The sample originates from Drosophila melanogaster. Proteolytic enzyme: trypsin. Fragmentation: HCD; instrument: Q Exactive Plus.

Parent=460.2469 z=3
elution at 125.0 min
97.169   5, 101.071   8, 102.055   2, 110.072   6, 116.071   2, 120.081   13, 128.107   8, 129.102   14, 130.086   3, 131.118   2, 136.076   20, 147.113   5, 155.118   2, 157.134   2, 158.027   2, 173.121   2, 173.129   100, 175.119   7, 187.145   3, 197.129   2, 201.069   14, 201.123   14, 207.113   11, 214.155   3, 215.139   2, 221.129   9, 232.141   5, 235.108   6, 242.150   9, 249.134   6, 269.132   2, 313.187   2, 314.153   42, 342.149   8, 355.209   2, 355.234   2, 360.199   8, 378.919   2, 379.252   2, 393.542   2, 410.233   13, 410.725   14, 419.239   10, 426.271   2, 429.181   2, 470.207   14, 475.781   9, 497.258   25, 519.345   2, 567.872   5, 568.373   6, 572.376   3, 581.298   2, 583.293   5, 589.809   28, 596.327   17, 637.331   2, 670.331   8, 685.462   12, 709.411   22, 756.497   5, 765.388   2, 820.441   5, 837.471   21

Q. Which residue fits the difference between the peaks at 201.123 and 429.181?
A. Subtraction gives 228.058, which matches the residue mass of cysteine (C) with N-ethylmaleimide (228.057).

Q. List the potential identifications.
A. SLC(nem)IQLVHQGR
P(correct): 99%

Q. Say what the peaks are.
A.
Imm-Q: 101.071
Imm-H: 110.072
a(2): 173.129
y(1): 175.119
b(2): 201.123
int(IQ-CO): 214.155
y(2): 232.141
int(IQ): 242.150
y(4) 2+: 249.134
int(LC(nem)-CO): 314.153
int(LC(nem)): 342.149
y(6) 2+: 355.209
int(IQL): 355.234
y(3): 360.199
y(9) 3+: 393.542
y(7)-NH3 2+: 410.725
y(7) 2+: 419.239
b(3): 429.181
int(C(nem)IQ): 470.207
y(8) 2+: 475.781
y(4): 497.258
y(9)-NH3 2+: 581.298
int(LC(nem)IQ): 583.293
y(9) 2+: 589.809
y(5): 596.327
y(6): 709.411
y(7)-NH3: 820.441
y(7): 837.471